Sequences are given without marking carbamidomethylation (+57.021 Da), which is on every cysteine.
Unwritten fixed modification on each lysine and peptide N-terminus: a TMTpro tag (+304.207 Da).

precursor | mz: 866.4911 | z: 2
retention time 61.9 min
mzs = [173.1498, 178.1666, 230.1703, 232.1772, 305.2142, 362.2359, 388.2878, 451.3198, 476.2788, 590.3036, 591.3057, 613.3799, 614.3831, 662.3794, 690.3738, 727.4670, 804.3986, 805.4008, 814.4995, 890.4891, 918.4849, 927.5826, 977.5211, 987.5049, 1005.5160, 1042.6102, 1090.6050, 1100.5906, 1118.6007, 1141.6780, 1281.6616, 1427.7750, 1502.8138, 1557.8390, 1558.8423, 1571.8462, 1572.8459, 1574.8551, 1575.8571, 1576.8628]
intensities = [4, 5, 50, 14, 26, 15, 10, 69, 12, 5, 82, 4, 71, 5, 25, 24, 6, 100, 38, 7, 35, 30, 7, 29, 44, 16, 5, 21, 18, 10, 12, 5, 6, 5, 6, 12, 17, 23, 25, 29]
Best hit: GNDVDLSIYK
P(correct): 0.99
Theoretical neutral mass: 1730.9700 Da; Precursor error: -1.4 ppm; Bonds covered: 9 of 9; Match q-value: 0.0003
Fragment matches: 305.2142 -> tag ion, 362.2359 -> b1, 451.3198 -> y1, 476.2788 -> b2, 591.3057 -> b3, 614.3831 -> y2, 662.3794 -> a4, 690.3738 -> b4, 727.4670 -> y3, 805.4008 -> b5, 814.4995 -> y4, 890.4891 -> a6, 918.4849 -> b6, 927.5826 -> y5, 977.5211 -> a7, 987.5049 -> b7-H2O, 1005.5160 -> b7, 1042.6102 -> y6, 1090.6050 -> a8, 1100.5906 -> b8-H2O, 1118.6007 -> b8, 1141.6780 -> y7, 1281.6616 -> b9

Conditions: Sample species: Arabidopsis thaliana. Experimental condition: material: seedlings; medium: MS solid medium. Digestion enzyme: trypsin. MS2 spectra: HCD, acquired on Q Exactive HF.